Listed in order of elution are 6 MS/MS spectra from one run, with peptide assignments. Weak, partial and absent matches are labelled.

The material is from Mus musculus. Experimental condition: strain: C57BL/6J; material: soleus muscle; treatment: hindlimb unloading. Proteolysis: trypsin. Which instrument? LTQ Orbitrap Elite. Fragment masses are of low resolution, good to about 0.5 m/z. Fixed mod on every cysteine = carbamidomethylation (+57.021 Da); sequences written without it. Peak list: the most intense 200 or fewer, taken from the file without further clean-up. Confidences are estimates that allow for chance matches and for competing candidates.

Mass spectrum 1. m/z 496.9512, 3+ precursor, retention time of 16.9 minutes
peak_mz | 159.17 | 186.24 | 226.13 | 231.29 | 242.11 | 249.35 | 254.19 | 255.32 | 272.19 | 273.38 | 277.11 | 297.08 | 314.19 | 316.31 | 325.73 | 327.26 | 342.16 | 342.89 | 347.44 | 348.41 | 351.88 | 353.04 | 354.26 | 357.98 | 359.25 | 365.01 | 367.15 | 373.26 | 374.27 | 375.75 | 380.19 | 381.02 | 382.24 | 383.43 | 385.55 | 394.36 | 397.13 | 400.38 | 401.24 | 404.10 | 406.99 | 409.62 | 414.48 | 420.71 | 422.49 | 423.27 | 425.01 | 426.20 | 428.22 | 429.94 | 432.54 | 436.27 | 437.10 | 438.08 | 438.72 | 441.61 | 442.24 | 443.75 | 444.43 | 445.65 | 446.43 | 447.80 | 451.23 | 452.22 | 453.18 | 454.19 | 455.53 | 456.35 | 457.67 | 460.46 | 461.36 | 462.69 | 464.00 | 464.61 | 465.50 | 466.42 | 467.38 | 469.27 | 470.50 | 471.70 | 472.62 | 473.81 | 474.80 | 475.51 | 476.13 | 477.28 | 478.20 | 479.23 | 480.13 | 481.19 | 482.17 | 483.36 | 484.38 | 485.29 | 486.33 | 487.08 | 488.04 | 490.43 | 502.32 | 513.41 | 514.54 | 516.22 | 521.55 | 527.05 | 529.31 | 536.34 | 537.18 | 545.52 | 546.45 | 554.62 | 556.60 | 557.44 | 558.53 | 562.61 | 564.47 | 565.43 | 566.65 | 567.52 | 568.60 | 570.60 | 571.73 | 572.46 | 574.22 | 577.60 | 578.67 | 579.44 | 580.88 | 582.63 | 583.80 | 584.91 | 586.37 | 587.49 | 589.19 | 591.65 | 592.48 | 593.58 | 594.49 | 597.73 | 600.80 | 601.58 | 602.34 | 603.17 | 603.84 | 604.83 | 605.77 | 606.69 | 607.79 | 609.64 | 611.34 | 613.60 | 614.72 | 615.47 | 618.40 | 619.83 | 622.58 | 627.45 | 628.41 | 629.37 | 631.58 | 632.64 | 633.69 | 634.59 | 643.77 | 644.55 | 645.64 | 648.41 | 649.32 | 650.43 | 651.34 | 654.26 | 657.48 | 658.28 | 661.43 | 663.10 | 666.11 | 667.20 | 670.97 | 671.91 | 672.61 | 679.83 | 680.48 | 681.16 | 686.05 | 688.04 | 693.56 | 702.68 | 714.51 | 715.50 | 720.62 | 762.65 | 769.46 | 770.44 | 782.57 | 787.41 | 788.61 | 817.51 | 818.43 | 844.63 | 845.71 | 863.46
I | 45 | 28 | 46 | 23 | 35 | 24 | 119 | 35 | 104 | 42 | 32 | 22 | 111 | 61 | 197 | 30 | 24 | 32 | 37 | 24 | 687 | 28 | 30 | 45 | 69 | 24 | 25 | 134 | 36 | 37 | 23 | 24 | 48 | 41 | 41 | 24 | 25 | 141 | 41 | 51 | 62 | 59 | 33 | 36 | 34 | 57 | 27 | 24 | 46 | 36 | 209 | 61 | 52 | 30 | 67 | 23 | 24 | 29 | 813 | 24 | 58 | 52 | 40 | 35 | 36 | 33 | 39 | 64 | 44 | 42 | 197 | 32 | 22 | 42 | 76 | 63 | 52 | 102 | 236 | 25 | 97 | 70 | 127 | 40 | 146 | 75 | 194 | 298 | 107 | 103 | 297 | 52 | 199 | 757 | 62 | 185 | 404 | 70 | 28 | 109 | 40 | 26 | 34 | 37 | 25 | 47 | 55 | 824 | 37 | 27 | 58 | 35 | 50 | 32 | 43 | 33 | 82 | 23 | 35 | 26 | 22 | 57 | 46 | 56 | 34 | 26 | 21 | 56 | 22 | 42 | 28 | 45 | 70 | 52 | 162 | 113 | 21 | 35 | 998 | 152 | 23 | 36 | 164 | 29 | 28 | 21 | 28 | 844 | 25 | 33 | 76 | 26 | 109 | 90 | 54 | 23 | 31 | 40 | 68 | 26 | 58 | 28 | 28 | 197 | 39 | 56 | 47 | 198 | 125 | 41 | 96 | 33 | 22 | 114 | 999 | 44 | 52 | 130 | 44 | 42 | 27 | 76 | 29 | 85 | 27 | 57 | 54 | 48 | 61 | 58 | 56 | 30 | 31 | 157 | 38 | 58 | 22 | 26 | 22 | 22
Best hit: ASLIDTLQLSSGRK [0.80]; or another sequence or form [0.20]
Assigned peaks:
* 609.64 = y11^2+
* 666.11 = y12^2+
* 272.19 = b3
* 478.20 = b9^2+
* 671.91 = b13^2+
* 254.19 = b3-18
* 482.17 = b5-18
* 469.27 = b9-18^2+
* 663.10 = b13-18^2+
* 444.43 = y12^3+ or y8^2+
* 483.36 = b5-18 M+1

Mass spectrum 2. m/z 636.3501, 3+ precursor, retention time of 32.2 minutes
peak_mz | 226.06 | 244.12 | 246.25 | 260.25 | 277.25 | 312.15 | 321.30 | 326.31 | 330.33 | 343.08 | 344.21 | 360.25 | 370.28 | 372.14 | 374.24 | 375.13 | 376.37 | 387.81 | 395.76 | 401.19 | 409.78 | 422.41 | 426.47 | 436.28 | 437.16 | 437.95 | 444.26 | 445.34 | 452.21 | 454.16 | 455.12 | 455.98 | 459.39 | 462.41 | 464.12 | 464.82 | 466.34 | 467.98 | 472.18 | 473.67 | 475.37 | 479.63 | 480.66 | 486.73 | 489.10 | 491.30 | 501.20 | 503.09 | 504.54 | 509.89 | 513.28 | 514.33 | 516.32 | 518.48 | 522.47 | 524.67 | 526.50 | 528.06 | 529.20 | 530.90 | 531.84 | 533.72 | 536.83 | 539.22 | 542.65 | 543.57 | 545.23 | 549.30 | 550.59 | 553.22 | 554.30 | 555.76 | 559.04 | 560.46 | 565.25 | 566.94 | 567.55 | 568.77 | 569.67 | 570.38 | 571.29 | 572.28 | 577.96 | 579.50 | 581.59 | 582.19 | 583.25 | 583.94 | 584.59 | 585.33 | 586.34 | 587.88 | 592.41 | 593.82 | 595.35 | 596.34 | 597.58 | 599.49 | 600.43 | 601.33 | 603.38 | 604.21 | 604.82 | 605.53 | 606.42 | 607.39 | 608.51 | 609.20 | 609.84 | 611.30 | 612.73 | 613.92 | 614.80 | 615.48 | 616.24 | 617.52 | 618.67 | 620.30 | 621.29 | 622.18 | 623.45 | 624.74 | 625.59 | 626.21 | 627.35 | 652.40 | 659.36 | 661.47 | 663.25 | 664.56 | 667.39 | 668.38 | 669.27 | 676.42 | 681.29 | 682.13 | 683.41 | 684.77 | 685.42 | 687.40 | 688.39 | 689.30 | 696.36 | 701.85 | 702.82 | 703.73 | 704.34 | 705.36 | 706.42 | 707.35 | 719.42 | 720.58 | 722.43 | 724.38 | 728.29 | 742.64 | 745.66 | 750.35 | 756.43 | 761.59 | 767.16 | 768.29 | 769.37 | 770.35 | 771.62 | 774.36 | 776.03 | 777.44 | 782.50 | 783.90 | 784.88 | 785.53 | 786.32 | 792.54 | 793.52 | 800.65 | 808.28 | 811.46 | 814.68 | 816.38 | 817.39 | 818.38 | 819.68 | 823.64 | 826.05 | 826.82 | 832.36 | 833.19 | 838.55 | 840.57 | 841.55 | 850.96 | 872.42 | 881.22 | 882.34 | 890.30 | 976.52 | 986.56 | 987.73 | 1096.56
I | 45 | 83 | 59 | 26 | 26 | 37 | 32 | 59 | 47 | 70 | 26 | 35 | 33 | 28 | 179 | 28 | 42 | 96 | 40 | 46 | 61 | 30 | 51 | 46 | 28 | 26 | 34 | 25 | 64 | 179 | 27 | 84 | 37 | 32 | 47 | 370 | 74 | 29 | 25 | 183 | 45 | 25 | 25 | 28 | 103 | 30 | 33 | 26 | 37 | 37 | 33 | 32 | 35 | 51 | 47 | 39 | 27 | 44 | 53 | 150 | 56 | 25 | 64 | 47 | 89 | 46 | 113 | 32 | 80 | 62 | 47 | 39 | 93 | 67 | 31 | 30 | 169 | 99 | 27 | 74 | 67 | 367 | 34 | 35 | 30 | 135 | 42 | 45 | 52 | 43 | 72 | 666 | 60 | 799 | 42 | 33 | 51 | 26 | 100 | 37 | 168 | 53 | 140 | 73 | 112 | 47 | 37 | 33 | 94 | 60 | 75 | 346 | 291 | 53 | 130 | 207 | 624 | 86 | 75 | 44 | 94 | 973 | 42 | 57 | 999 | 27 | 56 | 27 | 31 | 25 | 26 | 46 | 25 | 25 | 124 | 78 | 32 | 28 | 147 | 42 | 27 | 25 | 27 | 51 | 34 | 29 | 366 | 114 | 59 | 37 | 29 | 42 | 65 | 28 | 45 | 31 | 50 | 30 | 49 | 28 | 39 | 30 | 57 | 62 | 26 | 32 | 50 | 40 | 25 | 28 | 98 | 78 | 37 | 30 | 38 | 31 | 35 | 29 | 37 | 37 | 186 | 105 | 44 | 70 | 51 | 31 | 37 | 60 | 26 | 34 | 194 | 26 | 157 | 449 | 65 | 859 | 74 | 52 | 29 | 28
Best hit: KPLNIDHLSDDKLRDK [0.99]
Bonds covered: 9 of 15; Protein: Troponin T, fast skeletal muscle (Tnnt3, Q9QZ47); Protein's organism: Mus musculus
Assigned peaks:
* 387.81 = y6^2+
* 976.52 = y8
* 489.10 = y8^2+
* 545.23 = y9^2+
* 613.92 = y10^2+
* 784.88 = y13^2+
* 841.55 = y14^2+
* 890.30 = y15^2+
* 593.82 = y15^3+
* 681.29 = b6
* 567.55 = b10^2+
* 624.74 = b11^2+
* 881.22 = b15^2+
* 587.88 = b15^3+
* 244.12 = y2-18

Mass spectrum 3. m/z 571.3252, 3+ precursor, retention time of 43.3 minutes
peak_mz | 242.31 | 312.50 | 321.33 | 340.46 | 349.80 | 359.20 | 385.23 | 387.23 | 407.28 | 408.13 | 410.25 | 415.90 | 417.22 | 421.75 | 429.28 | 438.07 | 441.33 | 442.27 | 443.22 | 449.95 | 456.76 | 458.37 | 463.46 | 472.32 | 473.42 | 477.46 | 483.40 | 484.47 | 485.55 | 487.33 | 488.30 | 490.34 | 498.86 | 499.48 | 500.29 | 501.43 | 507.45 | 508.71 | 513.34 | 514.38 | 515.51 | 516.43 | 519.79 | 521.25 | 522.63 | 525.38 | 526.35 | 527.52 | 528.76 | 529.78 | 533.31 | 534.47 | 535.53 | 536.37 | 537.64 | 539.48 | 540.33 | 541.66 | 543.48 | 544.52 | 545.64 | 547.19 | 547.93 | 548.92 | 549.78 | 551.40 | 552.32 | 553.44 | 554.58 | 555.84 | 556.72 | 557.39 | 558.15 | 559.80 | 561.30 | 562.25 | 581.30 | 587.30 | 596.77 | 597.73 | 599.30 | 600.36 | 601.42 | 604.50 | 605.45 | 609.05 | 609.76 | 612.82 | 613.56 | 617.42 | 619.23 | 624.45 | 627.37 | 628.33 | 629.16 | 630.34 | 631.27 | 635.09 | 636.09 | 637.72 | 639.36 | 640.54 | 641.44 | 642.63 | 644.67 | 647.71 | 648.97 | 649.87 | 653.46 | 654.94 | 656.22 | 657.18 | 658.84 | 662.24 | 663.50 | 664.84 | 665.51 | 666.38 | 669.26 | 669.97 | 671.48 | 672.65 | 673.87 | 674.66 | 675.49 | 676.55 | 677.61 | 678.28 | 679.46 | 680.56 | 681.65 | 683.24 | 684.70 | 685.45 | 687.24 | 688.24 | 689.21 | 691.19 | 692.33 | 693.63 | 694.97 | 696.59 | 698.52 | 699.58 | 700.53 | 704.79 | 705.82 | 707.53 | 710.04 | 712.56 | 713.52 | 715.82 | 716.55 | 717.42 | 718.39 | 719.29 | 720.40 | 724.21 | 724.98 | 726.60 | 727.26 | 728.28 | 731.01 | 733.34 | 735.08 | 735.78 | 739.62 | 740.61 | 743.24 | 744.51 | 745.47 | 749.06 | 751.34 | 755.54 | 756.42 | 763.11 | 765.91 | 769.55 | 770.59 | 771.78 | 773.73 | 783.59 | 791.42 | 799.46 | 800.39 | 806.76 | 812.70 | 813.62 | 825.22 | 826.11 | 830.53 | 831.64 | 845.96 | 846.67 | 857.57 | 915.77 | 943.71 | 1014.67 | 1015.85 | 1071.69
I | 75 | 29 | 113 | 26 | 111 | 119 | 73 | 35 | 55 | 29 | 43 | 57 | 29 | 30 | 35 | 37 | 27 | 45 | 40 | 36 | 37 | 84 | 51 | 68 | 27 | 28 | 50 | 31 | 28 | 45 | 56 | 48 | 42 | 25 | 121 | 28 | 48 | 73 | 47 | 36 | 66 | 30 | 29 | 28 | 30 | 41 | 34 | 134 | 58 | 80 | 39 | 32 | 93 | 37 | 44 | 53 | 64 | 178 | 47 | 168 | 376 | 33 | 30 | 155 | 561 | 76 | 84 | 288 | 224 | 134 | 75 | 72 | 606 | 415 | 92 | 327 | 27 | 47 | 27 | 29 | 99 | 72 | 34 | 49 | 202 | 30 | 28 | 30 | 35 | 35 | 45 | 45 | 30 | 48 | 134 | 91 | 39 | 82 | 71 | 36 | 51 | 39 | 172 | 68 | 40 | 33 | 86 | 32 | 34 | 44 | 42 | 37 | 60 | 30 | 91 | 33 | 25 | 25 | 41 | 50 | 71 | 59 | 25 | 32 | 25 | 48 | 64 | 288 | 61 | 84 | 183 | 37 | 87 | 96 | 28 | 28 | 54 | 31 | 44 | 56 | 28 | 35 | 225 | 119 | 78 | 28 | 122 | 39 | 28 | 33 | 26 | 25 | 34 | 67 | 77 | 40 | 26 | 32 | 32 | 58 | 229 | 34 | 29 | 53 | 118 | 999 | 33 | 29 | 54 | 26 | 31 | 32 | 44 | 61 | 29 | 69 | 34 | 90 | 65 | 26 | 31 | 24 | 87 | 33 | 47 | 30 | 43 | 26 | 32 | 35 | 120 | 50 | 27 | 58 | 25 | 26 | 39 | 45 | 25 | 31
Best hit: FRVLAENLAGPGKPSR [0.99]
Bonds covered: 7 of 15; Protein: Titin (Ttn, A2ASS6); Protein's organism: Mus musculus
Assigned peaks:
* 359.20 = y3
* 487.33 = y4
* 544.52 = y5
* 641.44 = y6
* 321.33 = y6^2+
* 698.52 = y7
* 599.30 = y12^2+
* 830.53 = b7
* 1014.67 = b9
* 1071.69 = b10
* 349.80 = y7^2+ or b6-18^2+
* 769.55 = y8 or b15^2+
* 642.63 = y6 M+1
* 699.58 = y7 M+1
* 831.64 = b7 M+1
* 1015.85 = b9 M+1

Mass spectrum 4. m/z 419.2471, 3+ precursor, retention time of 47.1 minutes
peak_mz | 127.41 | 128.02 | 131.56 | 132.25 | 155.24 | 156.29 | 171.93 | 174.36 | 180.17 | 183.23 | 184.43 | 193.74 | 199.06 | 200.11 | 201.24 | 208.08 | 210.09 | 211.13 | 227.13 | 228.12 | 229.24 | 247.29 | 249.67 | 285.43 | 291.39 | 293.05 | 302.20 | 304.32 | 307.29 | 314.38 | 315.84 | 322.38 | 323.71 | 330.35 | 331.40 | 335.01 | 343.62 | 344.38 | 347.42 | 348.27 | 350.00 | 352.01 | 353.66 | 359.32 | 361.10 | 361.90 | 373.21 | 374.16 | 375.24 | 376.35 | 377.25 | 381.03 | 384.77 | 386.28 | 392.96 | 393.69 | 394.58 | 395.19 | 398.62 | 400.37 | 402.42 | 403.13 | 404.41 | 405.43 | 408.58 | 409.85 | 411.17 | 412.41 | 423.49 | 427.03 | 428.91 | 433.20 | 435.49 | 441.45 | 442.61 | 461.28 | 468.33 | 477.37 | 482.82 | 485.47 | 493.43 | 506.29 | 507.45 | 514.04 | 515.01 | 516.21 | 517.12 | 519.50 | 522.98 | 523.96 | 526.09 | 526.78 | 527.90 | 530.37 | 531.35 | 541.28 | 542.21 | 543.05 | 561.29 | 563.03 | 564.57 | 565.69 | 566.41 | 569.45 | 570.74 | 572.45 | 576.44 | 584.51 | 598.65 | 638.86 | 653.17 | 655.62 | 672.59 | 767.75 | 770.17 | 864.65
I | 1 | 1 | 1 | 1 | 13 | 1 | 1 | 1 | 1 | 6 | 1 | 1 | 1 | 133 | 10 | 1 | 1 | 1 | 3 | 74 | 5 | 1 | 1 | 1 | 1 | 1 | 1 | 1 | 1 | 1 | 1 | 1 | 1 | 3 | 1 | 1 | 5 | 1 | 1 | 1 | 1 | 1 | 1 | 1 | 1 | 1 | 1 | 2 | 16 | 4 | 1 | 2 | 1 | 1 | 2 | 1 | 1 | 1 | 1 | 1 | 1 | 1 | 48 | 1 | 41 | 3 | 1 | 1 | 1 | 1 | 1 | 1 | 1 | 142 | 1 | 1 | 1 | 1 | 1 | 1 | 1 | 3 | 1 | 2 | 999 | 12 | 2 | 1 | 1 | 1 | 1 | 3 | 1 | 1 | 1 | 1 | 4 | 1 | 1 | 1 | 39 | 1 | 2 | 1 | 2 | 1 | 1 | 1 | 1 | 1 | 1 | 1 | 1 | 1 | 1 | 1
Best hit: KVDDVDIKPVK [0.60]; or another sequence or form [0.40]
Assigned peaks:
* 515.01 = y9^2+
* 564.57 = y10^2+
* 441.45 = b4-17
* 442.61 = b4-17 M+1

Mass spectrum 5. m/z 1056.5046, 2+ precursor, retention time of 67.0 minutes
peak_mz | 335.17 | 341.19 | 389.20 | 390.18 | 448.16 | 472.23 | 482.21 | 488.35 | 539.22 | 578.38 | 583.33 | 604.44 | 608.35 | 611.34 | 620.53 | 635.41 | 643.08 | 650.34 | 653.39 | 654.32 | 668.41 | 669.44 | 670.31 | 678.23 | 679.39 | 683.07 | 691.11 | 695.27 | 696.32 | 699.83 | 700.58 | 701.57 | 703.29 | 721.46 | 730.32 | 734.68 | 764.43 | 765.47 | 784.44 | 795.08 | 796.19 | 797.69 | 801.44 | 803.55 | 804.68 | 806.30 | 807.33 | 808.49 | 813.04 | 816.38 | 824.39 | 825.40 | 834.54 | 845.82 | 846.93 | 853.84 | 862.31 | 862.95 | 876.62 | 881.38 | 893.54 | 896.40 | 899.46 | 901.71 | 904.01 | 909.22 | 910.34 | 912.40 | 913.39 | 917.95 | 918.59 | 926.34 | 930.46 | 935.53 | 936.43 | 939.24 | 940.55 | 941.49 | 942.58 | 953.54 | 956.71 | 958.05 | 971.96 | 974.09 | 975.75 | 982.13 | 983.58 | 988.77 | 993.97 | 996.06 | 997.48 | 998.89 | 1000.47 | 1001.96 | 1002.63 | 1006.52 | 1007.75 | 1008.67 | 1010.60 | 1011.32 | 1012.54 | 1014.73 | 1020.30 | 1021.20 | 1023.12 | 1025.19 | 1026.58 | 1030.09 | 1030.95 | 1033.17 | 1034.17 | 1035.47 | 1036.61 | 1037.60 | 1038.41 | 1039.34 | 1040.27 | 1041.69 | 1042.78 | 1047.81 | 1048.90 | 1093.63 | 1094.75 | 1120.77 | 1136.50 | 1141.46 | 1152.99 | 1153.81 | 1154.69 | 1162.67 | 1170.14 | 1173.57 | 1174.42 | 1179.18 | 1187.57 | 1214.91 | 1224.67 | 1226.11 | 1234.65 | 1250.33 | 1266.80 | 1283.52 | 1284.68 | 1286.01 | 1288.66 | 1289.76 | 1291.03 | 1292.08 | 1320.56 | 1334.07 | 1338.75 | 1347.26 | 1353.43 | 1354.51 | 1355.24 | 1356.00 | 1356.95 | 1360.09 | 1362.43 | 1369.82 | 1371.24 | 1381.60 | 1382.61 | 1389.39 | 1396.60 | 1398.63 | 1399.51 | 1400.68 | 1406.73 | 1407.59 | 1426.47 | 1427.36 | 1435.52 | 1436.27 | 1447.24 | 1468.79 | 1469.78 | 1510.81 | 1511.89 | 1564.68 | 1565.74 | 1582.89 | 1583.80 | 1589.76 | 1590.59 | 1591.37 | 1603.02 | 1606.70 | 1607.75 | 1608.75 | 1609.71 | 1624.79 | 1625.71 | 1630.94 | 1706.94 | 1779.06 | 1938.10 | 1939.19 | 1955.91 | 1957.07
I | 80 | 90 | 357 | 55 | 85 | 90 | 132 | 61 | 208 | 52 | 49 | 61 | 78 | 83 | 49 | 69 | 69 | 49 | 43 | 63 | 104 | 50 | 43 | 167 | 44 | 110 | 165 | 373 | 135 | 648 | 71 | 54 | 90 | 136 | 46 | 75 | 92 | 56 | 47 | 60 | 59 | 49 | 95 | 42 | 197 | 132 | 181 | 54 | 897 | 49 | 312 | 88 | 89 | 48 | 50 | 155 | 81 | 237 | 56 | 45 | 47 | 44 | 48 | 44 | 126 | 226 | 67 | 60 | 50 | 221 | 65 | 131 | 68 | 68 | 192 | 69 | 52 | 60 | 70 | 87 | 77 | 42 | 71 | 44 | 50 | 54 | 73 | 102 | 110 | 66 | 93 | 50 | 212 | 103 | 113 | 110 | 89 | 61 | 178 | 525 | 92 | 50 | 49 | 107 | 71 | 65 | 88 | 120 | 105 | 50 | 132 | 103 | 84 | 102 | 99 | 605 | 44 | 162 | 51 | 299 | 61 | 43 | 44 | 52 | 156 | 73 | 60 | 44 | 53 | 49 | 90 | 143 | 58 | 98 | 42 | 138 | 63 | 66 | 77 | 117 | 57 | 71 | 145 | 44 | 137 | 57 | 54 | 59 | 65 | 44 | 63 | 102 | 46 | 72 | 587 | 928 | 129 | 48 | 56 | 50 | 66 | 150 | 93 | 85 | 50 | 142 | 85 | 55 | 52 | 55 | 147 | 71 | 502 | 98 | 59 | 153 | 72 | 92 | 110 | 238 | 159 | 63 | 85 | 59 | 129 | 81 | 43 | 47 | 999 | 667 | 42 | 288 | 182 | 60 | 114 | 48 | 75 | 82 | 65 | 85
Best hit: FIQVPENMSIEEGRFCR [0.99]
Bonds covered: 10 of 16; Protein: Myotilin (Myot, Q9JIF9); Protein's organism: Mus musculus
Assigned peaks:
* 335.17 = y2
* 482.21 = y3
* 695.27 = y5
* 824.39 = y6
* 953.54 = y7
* 1284.68 = y10
* 1398.63 = y11
* 699.83 = y11^2+
* 764.43 = y12^2+
* 1624.79 = y13
* 813.04 = y13^2+
* 389.20 = b3
* 488.35 = b4
* 1288.66 = b11
* 678.23 = y5-17
* 806.30 = y6-18
* 936.43 = y7-17
* 1136.50 = y9-17
* 1381.60 = y11-17
* 1606.70 = y13-18
* 1607.75 = y13-17
* 941.49 = b8-18
* 1047.81 = prec-18^2+
* 390.18 = b3 M+1
* 679.39 = y5-17 M+1
* 825.40 = y6 M+1
* 1289.76 = b11 M+1
* 1382.61 = y11-17 M+1
* 1399.51 = y11 M+1
* 1608.75 = y13-17 M+1
* 1625.71 = y13 M+1

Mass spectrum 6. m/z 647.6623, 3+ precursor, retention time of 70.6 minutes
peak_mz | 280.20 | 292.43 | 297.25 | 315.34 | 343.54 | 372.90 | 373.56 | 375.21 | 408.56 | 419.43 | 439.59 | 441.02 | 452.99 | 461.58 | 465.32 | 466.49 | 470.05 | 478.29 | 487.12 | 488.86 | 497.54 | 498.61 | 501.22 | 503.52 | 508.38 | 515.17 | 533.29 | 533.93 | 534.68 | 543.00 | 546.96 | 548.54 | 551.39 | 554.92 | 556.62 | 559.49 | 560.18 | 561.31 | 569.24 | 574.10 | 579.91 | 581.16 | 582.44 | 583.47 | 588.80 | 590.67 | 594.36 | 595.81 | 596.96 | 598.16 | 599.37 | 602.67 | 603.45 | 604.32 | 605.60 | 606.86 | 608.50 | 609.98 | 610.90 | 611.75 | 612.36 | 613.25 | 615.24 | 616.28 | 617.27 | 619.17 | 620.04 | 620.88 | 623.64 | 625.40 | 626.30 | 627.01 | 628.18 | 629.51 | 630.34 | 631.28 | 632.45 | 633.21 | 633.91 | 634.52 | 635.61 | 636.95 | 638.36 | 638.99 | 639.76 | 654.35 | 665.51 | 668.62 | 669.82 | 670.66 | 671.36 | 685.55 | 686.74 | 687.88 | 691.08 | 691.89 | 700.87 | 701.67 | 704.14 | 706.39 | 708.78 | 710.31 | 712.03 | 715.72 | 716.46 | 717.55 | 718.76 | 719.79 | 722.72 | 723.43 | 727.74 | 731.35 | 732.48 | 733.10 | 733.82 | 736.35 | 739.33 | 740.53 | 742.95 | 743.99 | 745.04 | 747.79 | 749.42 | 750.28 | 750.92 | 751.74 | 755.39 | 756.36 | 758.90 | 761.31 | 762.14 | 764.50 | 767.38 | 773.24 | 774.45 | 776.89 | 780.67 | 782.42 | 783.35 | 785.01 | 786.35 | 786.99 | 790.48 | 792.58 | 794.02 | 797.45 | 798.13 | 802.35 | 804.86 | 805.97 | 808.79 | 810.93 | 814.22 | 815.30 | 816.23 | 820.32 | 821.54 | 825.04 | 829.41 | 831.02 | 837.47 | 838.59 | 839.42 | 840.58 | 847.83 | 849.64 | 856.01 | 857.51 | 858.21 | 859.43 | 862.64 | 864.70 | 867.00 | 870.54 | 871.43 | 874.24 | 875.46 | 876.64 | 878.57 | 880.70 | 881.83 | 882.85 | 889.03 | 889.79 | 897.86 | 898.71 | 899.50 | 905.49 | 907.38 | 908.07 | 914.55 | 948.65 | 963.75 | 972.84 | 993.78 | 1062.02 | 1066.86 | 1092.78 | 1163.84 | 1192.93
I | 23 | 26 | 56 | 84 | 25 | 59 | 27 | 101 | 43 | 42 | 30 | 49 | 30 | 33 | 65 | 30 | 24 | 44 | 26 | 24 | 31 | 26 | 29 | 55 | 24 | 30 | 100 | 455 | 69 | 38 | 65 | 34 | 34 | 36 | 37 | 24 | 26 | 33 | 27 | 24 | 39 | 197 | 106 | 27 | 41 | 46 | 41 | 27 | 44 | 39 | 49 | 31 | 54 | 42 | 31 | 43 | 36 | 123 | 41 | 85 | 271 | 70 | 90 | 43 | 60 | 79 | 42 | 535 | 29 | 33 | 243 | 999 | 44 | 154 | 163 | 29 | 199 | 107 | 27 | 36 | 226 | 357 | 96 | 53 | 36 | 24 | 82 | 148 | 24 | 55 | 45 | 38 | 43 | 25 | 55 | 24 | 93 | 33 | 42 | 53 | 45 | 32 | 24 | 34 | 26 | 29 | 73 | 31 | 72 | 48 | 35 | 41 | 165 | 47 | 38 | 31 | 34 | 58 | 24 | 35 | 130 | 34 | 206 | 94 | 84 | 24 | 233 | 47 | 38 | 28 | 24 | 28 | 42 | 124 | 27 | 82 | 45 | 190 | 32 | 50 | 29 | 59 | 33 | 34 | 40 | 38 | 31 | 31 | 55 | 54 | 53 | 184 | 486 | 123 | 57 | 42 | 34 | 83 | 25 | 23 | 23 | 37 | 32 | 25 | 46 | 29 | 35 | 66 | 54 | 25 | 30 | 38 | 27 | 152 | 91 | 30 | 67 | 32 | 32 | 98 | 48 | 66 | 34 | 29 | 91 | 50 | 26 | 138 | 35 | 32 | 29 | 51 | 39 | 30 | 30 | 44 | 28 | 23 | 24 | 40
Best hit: NSIYKLTGAIMHFGNM[Oxidation]K [0.99]
Bonds covered: 9 of 16; Protein: Myosin-7 (Myh7, Q91Z83); Protein's organism: Mus musculus
Assigned peaks:
* 612.36 = y5
* 749.42 = y6
* 611.75 = y11^2+
* 668.62 = y12^2+
* 732.48 = y13^2+
* 814.22 = y14^2+
* 870.54 = y15^2+
* 609.98 = y16^3+
* 315.34 = b3
* 478.29 = b4
* 665.51 = b12^2+
* 897.86 = b16^2+
* 613.25 = y5 M+1
* 750.28 = y6 M+1